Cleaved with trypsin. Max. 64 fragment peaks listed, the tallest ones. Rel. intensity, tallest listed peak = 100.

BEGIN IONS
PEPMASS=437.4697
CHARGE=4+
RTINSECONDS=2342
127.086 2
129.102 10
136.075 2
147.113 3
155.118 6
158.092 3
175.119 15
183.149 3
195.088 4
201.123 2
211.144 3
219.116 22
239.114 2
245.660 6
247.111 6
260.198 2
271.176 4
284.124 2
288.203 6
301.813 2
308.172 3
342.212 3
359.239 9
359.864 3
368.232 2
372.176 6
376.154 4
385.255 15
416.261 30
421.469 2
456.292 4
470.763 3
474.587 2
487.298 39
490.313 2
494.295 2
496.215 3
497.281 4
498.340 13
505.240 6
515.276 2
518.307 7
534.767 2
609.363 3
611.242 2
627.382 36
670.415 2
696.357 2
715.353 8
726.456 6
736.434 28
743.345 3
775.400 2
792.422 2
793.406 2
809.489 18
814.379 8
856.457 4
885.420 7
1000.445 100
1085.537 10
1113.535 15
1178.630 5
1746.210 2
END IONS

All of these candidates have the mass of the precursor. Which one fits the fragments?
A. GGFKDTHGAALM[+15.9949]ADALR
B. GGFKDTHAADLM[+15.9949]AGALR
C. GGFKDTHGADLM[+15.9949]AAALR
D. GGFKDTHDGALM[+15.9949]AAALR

B. Count the b and y ions that match: 6 for A, 12 for B, 6 for C and 6 for D.

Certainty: 99%
Matched peaks:
158.092 y(1)-NH3+
175.119 y(1)+
239.114 int(TH)
271.176 y(2)-NH3+
288.203 y(2)+
342.212 y(3)-NH3+
359.239 y(3)+
372.176 b(7)++
376.154 int(DLM[+15.9949])
416.261 y(4)+
421.469 prec-CH4SO++++
487.298 y(5)+
505.240 b(5)+
715.353 a(7)+
743.345 b(7)+
814.379 b(8)+
885.420 b(9)+
1000.445 b(10)+
1085.537 a(11)+
1113.535 b(11)+
1178.630 y(12)-CH4SO+